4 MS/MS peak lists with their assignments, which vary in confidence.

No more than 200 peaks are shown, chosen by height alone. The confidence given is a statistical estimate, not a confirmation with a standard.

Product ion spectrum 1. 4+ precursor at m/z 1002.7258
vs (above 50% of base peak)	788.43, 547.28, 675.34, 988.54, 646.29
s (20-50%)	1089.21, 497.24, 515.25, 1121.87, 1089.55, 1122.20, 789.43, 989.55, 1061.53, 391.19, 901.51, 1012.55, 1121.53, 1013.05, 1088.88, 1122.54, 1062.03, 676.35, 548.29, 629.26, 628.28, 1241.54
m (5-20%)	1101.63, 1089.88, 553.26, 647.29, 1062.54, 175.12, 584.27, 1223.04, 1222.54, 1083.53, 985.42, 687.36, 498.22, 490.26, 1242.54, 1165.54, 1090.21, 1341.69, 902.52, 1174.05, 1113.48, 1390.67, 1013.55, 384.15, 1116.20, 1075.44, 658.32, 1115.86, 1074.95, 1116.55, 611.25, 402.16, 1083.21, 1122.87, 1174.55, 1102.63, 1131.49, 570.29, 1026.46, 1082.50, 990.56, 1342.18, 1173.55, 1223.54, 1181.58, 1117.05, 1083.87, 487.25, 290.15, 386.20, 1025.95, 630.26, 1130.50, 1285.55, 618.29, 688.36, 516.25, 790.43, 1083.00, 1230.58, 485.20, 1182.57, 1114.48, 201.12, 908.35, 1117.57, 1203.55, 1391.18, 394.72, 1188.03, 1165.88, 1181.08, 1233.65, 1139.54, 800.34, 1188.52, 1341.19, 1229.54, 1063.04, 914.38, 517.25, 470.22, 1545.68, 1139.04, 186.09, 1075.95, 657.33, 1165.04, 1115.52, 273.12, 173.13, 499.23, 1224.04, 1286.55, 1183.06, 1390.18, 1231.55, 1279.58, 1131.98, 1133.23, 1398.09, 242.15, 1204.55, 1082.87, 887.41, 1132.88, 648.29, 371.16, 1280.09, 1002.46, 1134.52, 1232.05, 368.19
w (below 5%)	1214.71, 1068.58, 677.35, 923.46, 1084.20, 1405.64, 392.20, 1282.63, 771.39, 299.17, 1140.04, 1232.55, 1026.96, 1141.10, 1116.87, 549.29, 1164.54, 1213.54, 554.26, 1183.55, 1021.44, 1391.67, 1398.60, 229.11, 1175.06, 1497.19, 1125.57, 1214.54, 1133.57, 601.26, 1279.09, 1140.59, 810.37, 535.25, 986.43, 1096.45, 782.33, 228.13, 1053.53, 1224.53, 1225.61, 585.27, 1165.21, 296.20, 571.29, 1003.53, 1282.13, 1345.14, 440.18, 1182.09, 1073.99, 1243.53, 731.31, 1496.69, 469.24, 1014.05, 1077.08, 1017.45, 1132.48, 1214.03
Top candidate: ESANLMPGSENVSENAQQPTRS(+79.97)PSSDLLSILQGVTDR
Assignment confidence: about even, 60%
Next best: ESANLMPGSENVSENAQQPTRSPS(+79.97)SDLLSILQGVTDR (less likely, 15%); ESANLMPGSENVSENAQQPTRSPSS(+79.97)DLLSILQGVTDR (less likely, 15%); ESANLMPGSENVSENAQQPT(+79.97)RSPSSDLLSILQGVTDR (less likely, 5%)
Localization is not certain.
Species: Arabidopsis thaliana
Labelled peaks (top candidate): y7+ 788.43, y5+ 547.28, y6+ 675.34, y9+ 988.54, b6+ 646.29, b5-H2O+ 497.24, b5+ 515.25, y31+++ M+1 1121.87, y31+++ M+2 1122.20, y7+ M+1 789.43, y9+ M+1 989.55, y19++ 1061.53, y3+ 391.19, y8+ 901.51, y19-H3PO4++ 1012.55, y31+++ 1121.53, y19-H3PO4++ M+1 1013.05, y31+++ M+3 1122.54, y19++ M+1 1062.03, y6+ M+1 676.35, y5+ M+1 548.29, b6-NH3+ 629.26, b6-H2O+ 628.28, y10+ 1101.63, b6+ M+1 647.29, y19++ M+2 1062.54, y1+ 175.12, int PGSENV 584.27, b5-NH3+ 498.22, y4+ 490.26, y32+++ M+1 1165.54, y25-H3PO4++ M+1 1341.69, y8+ M+1 902.52, y25++ M+1 1390.67, y19-H3PO4++ M+2 1013.55, b4-H2O+ 384.15, y6-NH3+ 658.32, y20-H2O++ 1116.55, b4+ 402.16, y10+ M+1 1102.63, y9+ M+2 990.56, y25-H3PO4++ M+2 1342.18, y21-NH3++ M+1 1181.58, y20-H2O++ M+1 1117.05, a5+ 487.25, y2+ 290.15, y7-NH3++ 386.20, b6-NH3+ M+1 630.26, a6+ 618.29, b5+ M+1 516.25, y7+ M+2 790.43, int PGSEN 485.20, int LS 201.12, y20-H2O++ M+2 1117.57, y25++ M+2 1391.18, y7++ 394.72, y32+++ M+2 1165.88, y21-NH3++ 1181.08, y25-H3PO4++ 1341.19, b12+ 1229.54, y19++ M+3 1063.04, b29-NH3++ 1545.68, int AN 186.09, y6-H2O+ 657.33, y2-NH3+ 273.12, int LS-CO 173.13, b5-NH3+ M+1 499.23, y25++ 1390.18, int LQ 242.15, b6+ M+2 648.29, int PGSE 371.16, y11+ 1214.71, y6+ M+2 677.35, y3+ M+1 392.20, y23++ M+1 1282.63, y7-NH3+ 771.39, int ANL 299.17, y5+ M+2 549.29, y25++ M+3 1391.67, y20++ 1125.57, int NL 228.13, int PGSENV M+1 585.27, y32+++ 1165.21, y23++ 1282.13, y21-NH3++ M+2 1182.09, y19-H3PO4++ M+3 1014.05

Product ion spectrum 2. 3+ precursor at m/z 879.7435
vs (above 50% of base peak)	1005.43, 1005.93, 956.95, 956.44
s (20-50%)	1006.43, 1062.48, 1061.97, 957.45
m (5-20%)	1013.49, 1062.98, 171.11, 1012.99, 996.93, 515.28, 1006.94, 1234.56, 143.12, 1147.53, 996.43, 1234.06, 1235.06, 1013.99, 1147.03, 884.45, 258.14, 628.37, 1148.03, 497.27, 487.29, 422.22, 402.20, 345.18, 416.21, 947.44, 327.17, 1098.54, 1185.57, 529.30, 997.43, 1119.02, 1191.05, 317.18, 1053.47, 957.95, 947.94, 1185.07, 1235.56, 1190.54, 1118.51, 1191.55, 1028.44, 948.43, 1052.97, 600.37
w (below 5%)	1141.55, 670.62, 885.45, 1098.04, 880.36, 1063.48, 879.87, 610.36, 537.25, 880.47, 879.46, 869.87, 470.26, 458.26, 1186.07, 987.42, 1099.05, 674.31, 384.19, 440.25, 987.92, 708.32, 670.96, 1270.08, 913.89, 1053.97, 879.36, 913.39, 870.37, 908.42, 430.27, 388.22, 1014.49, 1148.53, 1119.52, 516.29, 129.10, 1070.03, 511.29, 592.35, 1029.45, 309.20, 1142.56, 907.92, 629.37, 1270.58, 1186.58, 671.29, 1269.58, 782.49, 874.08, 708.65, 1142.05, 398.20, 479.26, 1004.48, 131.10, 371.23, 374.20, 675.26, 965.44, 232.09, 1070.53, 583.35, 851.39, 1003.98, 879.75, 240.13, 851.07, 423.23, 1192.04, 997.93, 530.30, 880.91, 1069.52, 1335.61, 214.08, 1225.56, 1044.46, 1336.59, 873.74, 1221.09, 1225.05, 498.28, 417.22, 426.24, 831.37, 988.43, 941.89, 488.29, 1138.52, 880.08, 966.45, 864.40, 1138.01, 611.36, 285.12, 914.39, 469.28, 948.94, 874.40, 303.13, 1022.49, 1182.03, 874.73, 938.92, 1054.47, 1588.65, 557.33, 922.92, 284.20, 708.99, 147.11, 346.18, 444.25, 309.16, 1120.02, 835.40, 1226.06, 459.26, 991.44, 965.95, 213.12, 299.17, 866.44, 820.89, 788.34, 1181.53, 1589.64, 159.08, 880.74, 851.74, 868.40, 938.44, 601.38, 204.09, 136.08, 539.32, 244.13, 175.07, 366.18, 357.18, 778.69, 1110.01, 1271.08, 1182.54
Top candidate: VASSGILPSSGSGSDRQS(+79.97)PLHDSTSK
Assignment confidence: highly likely, 90%
PTMs: phosphorylation on S18
Calculated monoisotopic mass: 2636.2079 Da
Labelled peaks: y19++ 1005.43, y19++ M+1 1005.93, y19-H3PO4++ M+1 956.95, y19-H3PO4++ 956.44, y19++ M+2 1006.43, y20++ M+1 1062.48, y20++ 1061.97, y19-H3PO4++ M+2 957.45, y20-H3PO4++ M+1 1013.49, y20++ M+2 1062.98, b2+ 171.11, y20-H3PO4++ 1012.99, y19-H2O++ M+1 996.93, b6+ 515.28, y19++ M+3 1006.94, y24++ M+1 1234.56, a2+ 143.12, y22++ M+1 1147.53, y19-H2O++ 996.43, y24++ 1234.06, y24++ M+2 1235.06, y20-H3PO4++ M+2 1013.99, y22++ 1147.03, y8+ 884.45, b3+ 258.14, b7+ 628.37, y22++ M+2 1148.03, b6-H2O+ 497.27, a6+ 487.29, y4+ 422.22, b5+ 402.20, b4+ 345.18, b4-H2O+ 327.17, y22-H3PO4++ M+1 1098.54, y24-H3PO4++ M+1 1185.57, y19-H2O++ M+2 997.43, y21++ M+1 1119.02, y23++ M+1 1191.05, y3-H2O+ 317.18, y20-H2O++ M+1 1053.47, y19-H3PO4++ M+3 957.95, y24-H3PO4++ 1185.07, y24++ M+3 1235.56, y23++ 1190.54, y21++ 1118.51, y23++ M+2 1191.55, y20-H2O++ 1052.97, a7+ 600.37, y23-H3PO4++ 1141.55, y8+ M+1 885.45, y22-H3PO4++ 1098.04, y20++ M+3 1063.48, b7-H2O+ 610.36, y5+ 537.25, y16++ 869.87, y24-H3PO4++ M+2 1186.07, y22-H3PO4++ M+2 1099.05, y6+ 674.31, b5-H2O+ 384.19, y25++ M+1 1270.08, y17++ M+1 913.89, y20-H2O++ M+2 1053.97, y17++ 913.39, y16++ M+1 870.37, y18-H3PO4++ M+1 908.42, y20-H3PO4++ M+3 1014.49, y22++ M+3 1148.53, y21++ M+2 1119.52, b6+ M+1 516.29, y1-H2O+ 129.10, y23-H3PO4++ M+2 1142.56, y18-H3PO4++ 907.92, b7+ M+1 629.37, y25++ M+2 1270.58, y24-H3PO4++ M+3 1186.58, y25++ 1269.58, prec-H2O+++ M+1 874.08, y23-H3PO4++ M+1 1142.05, int SGIL 371.23, a5+ 374.20, int SSG 232.09, prec+++ 879.75, b3-H2O+ 240.13, y4+ M+1 423.23, y23++ M+3 1192.04, y19-H2O++ M+3 997.93, y11+ 1335.61, int SSG-H2O 214.08, y24-H2O++ M+1 1225.56, y11+ M+1 1336.59, prec-H2O+++ 873.74, y24-H2O++ 1225.05, b6-H2O+ M+1 498.28, a6+ M+1 488.29, y22-H2O++ M+1 1138.52, prec+++ M+1 880.08, y17-H3PO4++ 864.40, y22-H2O++ 1138.01, b7-H2O+ M+1 611.36, y17++ M+2 914.39, prec-H2O+++ M+2 874.40, int ASSG 303.13, y23-H2O++ M+1 1182.03, prec-H2O+++ M+3 874.73, y20-H2O++ M+3 1054.47, int GIL 284.20, y1+ 147.11, b4+ M+1 346.18, y21++ M+3 1120.02, y24-H2O++ M+2 1226.06, y8-H2O+ 866.44, y16-H3PO4++ 820.89, y23-H2O++ 1181.53, int AS 159.08, a7+ M+1 601.38, int SS 175.07, int LHD 366.18, y21-NH3++ 1110.01, y25++ M+3 1271.08, y23-H2O++ M+2 1182.54

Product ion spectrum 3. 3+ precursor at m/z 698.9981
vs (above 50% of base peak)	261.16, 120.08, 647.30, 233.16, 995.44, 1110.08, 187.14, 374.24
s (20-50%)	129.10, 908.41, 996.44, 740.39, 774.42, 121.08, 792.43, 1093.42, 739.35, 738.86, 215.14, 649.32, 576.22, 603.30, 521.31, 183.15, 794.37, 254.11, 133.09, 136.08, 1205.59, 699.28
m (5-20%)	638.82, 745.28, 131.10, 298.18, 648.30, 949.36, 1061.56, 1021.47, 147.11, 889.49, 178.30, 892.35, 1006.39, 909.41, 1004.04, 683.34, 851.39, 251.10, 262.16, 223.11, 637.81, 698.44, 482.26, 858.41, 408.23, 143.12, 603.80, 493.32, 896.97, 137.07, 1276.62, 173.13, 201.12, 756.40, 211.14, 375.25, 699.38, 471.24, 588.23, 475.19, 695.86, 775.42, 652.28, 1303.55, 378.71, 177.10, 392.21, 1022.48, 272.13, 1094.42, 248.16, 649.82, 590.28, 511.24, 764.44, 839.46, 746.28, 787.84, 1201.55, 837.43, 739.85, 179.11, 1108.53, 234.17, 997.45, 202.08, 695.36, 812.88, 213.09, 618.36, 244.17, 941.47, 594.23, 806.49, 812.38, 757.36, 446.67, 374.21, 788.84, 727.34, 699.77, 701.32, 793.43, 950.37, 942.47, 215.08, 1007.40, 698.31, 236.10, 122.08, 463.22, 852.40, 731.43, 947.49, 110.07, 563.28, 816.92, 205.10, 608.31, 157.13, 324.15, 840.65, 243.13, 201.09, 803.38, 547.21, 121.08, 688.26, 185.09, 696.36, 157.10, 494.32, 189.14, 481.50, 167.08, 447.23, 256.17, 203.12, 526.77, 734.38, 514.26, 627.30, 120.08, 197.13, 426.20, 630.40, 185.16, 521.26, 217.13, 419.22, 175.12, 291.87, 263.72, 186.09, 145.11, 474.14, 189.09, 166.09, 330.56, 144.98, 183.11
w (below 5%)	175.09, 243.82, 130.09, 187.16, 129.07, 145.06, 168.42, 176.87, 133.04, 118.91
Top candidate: LFLFPSSPISGGFGS(+79.97)EGSTK
Assignment confidence: highly likely, 85%
Next best: LFLFPSSPISGGFGSEGS(+79.97)TK (less likely, 10%)
Localization is not certain.
PTMs: phosphorylation on S15
Calculated monoisotopic mass: 2093.9711 Da
Labelled peaks (top candidate): b2+ 261.16, imm(F) 120.08, y7-H3PO4+ 647.30, a2+ 233.16, y11-H3PO4+ 995.44, b3+ 374.24, y1-H2O+ 129.10, y10-H3PO4+ 908.41, y11-H3PO4+ M+1 996.44, b7-H2O+ 774.42, b7+ 792.43, y11+ 1093.42, y16-H3PO4++ M+1 739.35, y16-H3PO4++ 738.86, y13-H3PO4++ 603.30, b4+ 521.31, int PI-CO 183.15, y8-H3PO4+ 794.37, int PSS-H2O 254.11, y13-H3PO4+ 1205.59, y7+ 745.28, int SPI 298.18, y7-H3PO4+ M+1 648.30, y9+ 949.36, y1+ 147.11, b8+ 889.49, y8+ 892.35, y10+ 1006.39, y10-H3PO4+ M+1 909.41, y9-H3PO4+ 851.39, b2+ M+1 262.16, int PSSPI 482.26, int FLF 408.23, y13-H3PO4++ M+1 603.80, a4+ 493.32, int IS-CO 173.13, int IS 201.12, int PI 211.14, b3+ M+1 375.25, y9++ 475.19, b7-H2O+ M+1 775.42, y13++ 652.28, y13+ 1303.55, int GF-CO 177.10, y4+ 392.21, int PSS 272.13, y11+ M+1 1094.42, y2+ 248.16, y6-H3PO4+ 590.28, a7+ 764.44, y7+ M+1 746.28, y16++ 787.84, y16-H3PO4++ M+2 739.85, y12-H3PO4+ 1108.53, a2+ M+1 234.17, y11-H3PO4+ M+2 997.45, int SGG 202.08, y17-H3PO4++ M+1 812.88, b5+ 618.36, y17-H3PO4++ 812.38, y8++ 446.67, y4-H2O+ 374.21, b7+ M+1 793.43, y9+ M+1 950.37, y10+ M+1 1007.40, y9-H3PO4+ M+1 852.40, int GF 205.10, y7-H3PO4++ 324.15, y11++ 547.21, imm(F) M+1 121.08, y6+ 688.26, int PS 185.09, int PS-CO 157.10, a4+ M+1 494.32, int PS-H2O 167.08, y9-H3PO4++ 426.20, y5+ 521.26, int ST 189.09, int IS-H2O 183.11, y1-NH3+ 130.09, int SG 145.06

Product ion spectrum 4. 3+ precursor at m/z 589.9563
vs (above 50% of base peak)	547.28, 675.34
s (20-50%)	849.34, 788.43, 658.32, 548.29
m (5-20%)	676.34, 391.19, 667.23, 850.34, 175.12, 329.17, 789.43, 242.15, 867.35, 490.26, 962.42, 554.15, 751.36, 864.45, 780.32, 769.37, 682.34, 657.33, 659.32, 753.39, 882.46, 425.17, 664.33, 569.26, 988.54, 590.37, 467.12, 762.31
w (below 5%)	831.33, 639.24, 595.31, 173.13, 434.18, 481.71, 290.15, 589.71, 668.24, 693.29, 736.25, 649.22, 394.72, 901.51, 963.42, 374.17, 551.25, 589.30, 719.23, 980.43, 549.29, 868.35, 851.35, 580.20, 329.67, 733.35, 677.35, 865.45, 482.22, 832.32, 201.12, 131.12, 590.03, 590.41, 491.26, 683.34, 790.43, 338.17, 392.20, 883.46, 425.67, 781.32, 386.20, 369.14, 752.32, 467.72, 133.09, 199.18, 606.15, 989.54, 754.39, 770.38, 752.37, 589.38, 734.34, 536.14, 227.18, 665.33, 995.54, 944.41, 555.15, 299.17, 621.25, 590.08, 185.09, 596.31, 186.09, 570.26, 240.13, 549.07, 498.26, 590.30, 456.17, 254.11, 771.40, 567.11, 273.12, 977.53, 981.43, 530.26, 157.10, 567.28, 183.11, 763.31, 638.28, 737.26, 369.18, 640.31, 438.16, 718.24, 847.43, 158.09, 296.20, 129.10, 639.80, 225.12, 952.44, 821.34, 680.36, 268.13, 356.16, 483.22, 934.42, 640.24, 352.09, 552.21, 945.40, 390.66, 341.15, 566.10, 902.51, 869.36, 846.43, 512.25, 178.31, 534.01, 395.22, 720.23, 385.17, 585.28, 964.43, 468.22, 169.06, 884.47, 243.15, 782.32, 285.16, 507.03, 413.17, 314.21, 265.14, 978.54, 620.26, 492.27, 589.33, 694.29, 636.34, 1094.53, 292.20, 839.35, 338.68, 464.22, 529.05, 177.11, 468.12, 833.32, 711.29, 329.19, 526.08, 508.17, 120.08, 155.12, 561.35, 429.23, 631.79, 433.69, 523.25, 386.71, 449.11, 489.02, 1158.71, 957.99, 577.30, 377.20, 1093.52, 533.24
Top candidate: SPS(+79.97)SDLLSILQGVTDR
Assignment confidence: about even, 55%
Next best: S(+79.97)PSSDLLSILQGVTDR (less likely, 35%); SPSS(+79.97)DLLSILQGVTDR (less likely, 5%)
Localization is not certain.
Species: Arabidopsis thaliana
Labelled peaks (top candidate): y5+ 547.28, y6+ 675.34, b8-H2O+ 849.34, y7+ 788.43, y6-NH3+ 658.32, y5+ M+1 548.29, y6+ M+1 676.34, y3+ 391.19, b6+ 667.23, b8-H2O+ M+1 850.34, y1+ 175.12, y6-H2O++ 329.17, y7+ M+1 789.43, int LQ 242.15, b8+ 867.35, y4+ 490.26, b9-H2O+ 962.42, b5+ 554.15, b7+ 780.32, b8-H3PO4+ 769.37, b7-H3PO4+ 682.34, y6-H2O+ 657.33, y6-NH3+ M+1 659.32, b9-H3PO4+ 882.46, b6-H3PO4+ 569.26, y9+ 988.54, int PS(+79.97)SD 467.12, b7-H2O+ 762.31, a6+ 639.24, int LS-CO 173.13, y2+ 290.15, b6+ M+1 668.24, int PS(+79.97)SDLL 693.29, b6-H2O+ 649.22, y7++ 394.72, y8+ 901.51, b9-H2O+ M+1 963.42, y3-NH3+ 374.17, b9+ 980.43, y5+ M+2 549.29, b8+ M+1 868.35, b8-H2O+ M+2 851.35, int PS(+79.97)SDL 580.20, y6-H2O++ M+1 329.67, y6+ M+2 677.35, int LS 201.12, y4+ M+1 491.26, b7-H3PO4+ M+1 683.34, y7+ M+2 790.43, y6++ 338.17, y3+ M+1 392.20, b9-H3PO4+ M+1 883.46, b7+ M+1 781.32, y7-NH3++ 386.20, a7+ 752.32, int LL-CO 199.18, y9+ M+1 989.54, b8-H3PO4+ M+1 770.38, b5-H2O+ 536.14, int LL 227.18, b10-H3PO4+ 995.54, b5+ M+1 555.15, int LQG 299.17, b2+ 185.09, int QG 186.09, b6-H3PO4+ M+1 570.26, b5-H3PO4+ 456.17, b3-H3PO4+ 254.11, y7-NH3+ 771.40, y2-NH3+ 273.12, b9+ M+1 981.43, y5-NH3+ 530.26, a2+ 157.10, int LS-H2O 183.11, b7-H2O+ M+1 763.31, y1-NH3+ 158.09, int LLS-H2O 296.20, a9+ 952.44, a6+ M+1 640.24, b3+ 352.09, b4-H3PO4+ 341.15, y8+ M+1 902.51, b8+ M+2 869.36, y7++ M+1 395.22, b9-H2O+ M+2 964.43, b9-H3PO4+ M+2 884.47, int LQ M+1 243.15, b7+ M+2 782.32, int QGV 285.16, int LLS 314.21, y5-H2O++ 265.14, y4+ M+2 492.27, int PS(+79.97)SDLL M+1 694.29, b10+ M+1 1094.53, a8+ 839.35, y6++ M+1 338.68, int PS(+79.97)SD M+1 468.12, int SDLL 429.23, y7-NH3++ M+1 386.71, b10+ 1093.52

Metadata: Sample: Arabidopsis thaliana. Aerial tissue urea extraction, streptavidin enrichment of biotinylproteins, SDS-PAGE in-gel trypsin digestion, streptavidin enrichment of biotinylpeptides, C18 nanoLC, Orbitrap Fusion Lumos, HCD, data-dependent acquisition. Instrument: Orbitrap Fusion Lumos.